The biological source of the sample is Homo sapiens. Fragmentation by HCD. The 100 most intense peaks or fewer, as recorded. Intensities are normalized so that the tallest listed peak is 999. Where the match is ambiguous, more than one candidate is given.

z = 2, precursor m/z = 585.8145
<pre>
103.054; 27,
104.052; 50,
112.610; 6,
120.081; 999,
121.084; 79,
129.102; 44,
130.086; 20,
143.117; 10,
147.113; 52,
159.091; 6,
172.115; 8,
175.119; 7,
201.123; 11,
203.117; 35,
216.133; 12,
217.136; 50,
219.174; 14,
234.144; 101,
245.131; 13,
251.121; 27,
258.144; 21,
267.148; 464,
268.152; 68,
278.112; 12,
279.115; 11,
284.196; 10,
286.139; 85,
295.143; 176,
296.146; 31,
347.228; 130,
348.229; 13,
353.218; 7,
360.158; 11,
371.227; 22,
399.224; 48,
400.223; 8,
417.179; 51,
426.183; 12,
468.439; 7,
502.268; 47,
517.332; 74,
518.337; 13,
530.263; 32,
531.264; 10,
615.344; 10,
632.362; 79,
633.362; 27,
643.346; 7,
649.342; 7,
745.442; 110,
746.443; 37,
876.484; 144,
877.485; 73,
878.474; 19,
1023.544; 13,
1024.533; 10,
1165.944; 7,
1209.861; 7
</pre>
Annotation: y_1 +K (147.113); y_2 +S (234.144); y_3 +L (347.228); y_5 +GI (517.332); y_6 +D (632.362); y_7 +L (745.442); y_8 +M (876.484); y_9 +F (1023.544); b_2 +FF (295.143); b_3 +M (426.183); y_1-H2O (129.102); y_1-NH3 (130.086); y_2-H2O (216.133); a_2 (267.148); internal LS (201.123); internal ML-CO (217.136); internal ML (245.131); internal FM-CO (251.121); internal FM (279.115); internal GIL (284.196); internal LDG (286.139); internal MLD (360.158); internal GILS (371.227); internal LDGI (399.224); internal MLDG (417.179); M immonium (104.052); F immonium (120.081); F immonium iso1 (121.084); a_2 iso1 (268.152); b_2 iso1 (296.146); y_3 iso1 (348.229); internal LDGI iso1 (400.223); y_5 iso1 (518.337); y_6 iso1 (633.362); y_7 iso1 (746.443); y_8 iso1 (877.485)
Possible identities:
* FFMLDGILSK, almost certain, 99%
Modified residues: none
Formula: C56H87N11O14S
Mass error: -0.9 ppm
Explained intensity: 91%
Source protein: Hepatocyte growth factor receptor (MET, P08581)
Observed mass: 1169.614 Da